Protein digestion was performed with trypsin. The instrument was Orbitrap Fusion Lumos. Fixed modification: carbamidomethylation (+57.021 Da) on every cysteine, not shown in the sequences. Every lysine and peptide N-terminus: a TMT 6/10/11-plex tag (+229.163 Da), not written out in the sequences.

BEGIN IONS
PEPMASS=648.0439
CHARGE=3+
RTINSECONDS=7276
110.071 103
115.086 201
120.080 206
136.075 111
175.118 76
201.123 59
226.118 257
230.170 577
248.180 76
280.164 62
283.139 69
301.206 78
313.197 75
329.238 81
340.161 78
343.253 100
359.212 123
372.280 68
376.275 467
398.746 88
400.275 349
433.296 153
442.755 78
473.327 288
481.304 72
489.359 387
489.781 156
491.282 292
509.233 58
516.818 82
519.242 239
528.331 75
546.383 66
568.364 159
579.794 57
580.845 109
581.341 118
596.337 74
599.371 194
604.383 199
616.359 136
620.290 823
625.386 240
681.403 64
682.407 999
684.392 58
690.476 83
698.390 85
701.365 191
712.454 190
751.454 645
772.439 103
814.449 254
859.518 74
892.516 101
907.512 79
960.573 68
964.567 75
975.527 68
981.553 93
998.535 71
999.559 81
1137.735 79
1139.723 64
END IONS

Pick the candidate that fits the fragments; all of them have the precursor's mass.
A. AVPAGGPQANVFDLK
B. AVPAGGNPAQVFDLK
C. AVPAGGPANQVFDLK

Answer: A, AVPAGGPQANVFDLK.

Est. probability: 0.99
Annotated peaks: immonium F = 120.080, internal PAG = 226.118, tag ion = 230.170, internal GPQ = 283.139, b1 = 301.206, internal GGPQ = 340.161, a2 = 372.280, y1 = 376.275, b2 = 400.275, y2 = 489.359, b4 = 568.364, y3 = 604.383, b5 = 625.386, b6 = 682.407, y4 = 751.454, b8 = 907.512, y6 = 964.567